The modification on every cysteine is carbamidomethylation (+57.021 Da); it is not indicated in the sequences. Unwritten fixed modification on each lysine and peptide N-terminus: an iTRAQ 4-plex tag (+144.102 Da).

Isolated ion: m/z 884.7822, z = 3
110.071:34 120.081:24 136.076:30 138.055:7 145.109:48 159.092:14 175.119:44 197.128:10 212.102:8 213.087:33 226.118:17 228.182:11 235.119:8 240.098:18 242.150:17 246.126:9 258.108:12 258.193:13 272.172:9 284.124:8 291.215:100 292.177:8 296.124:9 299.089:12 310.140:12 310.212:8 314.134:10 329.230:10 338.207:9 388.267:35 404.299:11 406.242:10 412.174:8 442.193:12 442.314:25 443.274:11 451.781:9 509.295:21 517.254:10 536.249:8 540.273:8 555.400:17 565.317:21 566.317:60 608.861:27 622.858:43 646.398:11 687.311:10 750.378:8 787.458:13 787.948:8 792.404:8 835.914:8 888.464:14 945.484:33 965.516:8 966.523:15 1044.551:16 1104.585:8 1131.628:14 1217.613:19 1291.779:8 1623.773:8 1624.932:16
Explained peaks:
451.781,b6^2
509.295,b7^2 +D
1131.628,b8 +N
566.317,b8^2
622.858,b9^2 +I
120.081,imm F
145.109,tag ion
Match: SLGLKDDNIIFSVPTDQCIDN
Probability correct: 60%

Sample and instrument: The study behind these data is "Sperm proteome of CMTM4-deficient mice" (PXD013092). organism=Mus musculus. Experimental condition: material: sperm; itraq mix: Cmtm4 knockout and wild type. Proteins were cut into peptides with trypsin. For these measurements the instrument was Q Exactive.